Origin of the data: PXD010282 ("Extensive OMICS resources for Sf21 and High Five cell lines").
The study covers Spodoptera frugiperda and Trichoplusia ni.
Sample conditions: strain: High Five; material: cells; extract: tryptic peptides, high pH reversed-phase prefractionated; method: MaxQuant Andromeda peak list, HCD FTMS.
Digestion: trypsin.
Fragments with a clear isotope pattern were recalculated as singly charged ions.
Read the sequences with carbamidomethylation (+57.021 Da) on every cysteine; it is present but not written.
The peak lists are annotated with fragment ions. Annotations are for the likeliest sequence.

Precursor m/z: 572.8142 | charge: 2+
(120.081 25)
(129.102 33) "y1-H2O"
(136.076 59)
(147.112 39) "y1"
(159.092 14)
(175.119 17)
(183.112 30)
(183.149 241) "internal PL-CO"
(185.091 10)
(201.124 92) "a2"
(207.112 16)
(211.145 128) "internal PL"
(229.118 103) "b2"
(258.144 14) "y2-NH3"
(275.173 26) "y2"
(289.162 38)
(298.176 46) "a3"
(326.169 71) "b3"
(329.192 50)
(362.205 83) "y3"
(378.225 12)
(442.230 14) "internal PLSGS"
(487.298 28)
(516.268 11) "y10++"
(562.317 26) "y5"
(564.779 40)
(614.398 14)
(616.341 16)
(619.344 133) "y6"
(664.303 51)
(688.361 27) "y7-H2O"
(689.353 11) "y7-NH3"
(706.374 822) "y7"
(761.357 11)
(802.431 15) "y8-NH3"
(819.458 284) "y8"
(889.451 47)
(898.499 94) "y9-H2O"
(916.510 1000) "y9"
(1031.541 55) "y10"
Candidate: IDPLSGSISQK 0.99
Calculated mass: 1143.6136 Da | Precursor error: +0.3 ppm | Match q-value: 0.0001 | Source protein: F-box only protein 21-like (LOC113508012, A0A7E5X2Z7)